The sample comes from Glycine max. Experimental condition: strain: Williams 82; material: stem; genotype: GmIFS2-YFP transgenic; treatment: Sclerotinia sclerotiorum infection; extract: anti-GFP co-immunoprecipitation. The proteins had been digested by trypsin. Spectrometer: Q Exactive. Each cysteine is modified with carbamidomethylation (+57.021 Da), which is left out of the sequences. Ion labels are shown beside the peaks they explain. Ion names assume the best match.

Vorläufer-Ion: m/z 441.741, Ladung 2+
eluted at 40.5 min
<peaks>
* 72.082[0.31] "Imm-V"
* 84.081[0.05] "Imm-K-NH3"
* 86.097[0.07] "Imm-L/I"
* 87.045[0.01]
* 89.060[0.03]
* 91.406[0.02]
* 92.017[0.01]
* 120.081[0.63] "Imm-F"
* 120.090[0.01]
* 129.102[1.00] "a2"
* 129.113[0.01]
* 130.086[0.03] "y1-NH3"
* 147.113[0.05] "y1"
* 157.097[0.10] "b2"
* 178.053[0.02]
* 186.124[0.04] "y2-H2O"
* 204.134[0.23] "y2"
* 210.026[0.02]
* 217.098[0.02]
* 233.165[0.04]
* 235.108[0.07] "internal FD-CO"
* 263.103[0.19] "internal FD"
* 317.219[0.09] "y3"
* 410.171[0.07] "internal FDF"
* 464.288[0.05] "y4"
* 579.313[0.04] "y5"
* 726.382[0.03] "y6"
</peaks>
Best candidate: GVFDFLGK - 0.99
Formula: C43H63N9O11
Monoisotopic mass: 881.4647 Da
Cleavages seen: 6 of 7
Protein: Dehydrin (LOC100816984, C6TAX7)
Protein positions: 20-27
Taxon: Glycine max
Residues whose order the peaks leave open: G1-V2